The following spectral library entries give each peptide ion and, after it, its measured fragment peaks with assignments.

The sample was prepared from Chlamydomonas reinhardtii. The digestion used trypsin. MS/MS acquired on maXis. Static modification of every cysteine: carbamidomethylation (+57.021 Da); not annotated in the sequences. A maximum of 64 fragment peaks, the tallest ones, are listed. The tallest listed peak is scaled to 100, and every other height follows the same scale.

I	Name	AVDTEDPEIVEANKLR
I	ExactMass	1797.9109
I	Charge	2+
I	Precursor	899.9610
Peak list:
[143.118,41] = a2
[152.059,18]
[171.079,12]
[171.113,56] = b2
[176.121,19]
[178.053,20]
[189.088,14] = internal-DT-CO
[192.011,10]
[192.073,12]
[199.073,20] = internal-DT-H2O
[199.104,9]
[203.103,14]
[210.025,80]
[213.089,20] = internal-DP
[217.081,14] = internal-DT
[226.117,12]
[227.099,34]
[255.139,10]
[262.152,15]
[284.086,10]
[287.144,12]
[294.027,14]
[313.042,9]
[328.115,18] = internal-DTE-H2O
[329.147,22]
[330.165,9]
[337.156,9]
[340.186,27] = internal-PEI
[342.170,17]
[346.124,33] = internal-DTE
[356.121,15]
[369.174,15] = b4-H2O
[387.185,20] = b4
[397.135,10]
[400.180,22]
[416.294,10] = y3
[418.165,10]
[430.257,11]
[461.148,29] = internal-DTED
[464.038,9]
[480.263,14]
[498.218,9] = b5-H2O
[522.229,10]
[531.341,13]
[584.842,12] = y10^2
[601.372,27] = y5
[609.360,9]
[631.256,36] = b6
[706.870,11] = y12^2
[730.419,49] = y6
[829.489,33] = y7
[830.510,23]
[901.896,13]
[901.955,13]
[902.504,10]
[942.574,25] = y8
[1071.612,22] = y9
[1151.629,12] = y10-NH3
[1168.666,100] = y10
[1283.700,21] = y11
[1285.693,9]
[1412.739,18] = y12
[1628.800,10] = y14
[1630.810,12]
Confidence in the match: 99%

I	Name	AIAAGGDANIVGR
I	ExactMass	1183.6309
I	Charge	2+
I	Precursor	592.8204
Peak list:
[56.998,14]
[57.560,14]
[61.278,14]
[65.228,14]
[71.268,18]
[121.883,16]
[129.066,14] = internal-AG
[152.060,26]
[157.134,100] = a2
[158.091,19] = y1-NH3
[158.133,16]
[162.054,14]
[175.120,31] = y1
[181.133,14]
[183.148,15]
[185.128,99] = b2
[201.598,22]
[219.797,15]
[221.090,18]
[230.312,14]
[232.137,31] = y2
[256.166,55] = b3
[259.931,14]
[271.138,14]
[272.124,16]
[281.087,15]
[281.157,18]
[285.008,23]
[285.199,14]
[299.060,22]
[304.173,17]
[313.528,15]
[328.189,15]
[330.184,17]
[331.212,29] = y3
[355.068,39]
[363.042,14]
[397.144,17]
[400.980,23]
[444.290,28] = y4
[457.991,15]
[470.427,15]
[471.220,17]
[485.271,15]
[491.744,15]
[492.283,17]
[519.304,14]
[557.220,17]
[558.332,21] = y5
[561.302,16]
[606.325,19]
[614.340,15]
[629.372,48] = y6
[744.389,21] = y7
[800.386,14]
[801.418,32] = y8
[823.446,20]
[858.447,97] = y9
[860.437,19]
[929.482,49] = y10
[930.498,20]
[965.464,18]
[1000.528,78] = y11
[1001.516,49]
Confidence in the match: 99%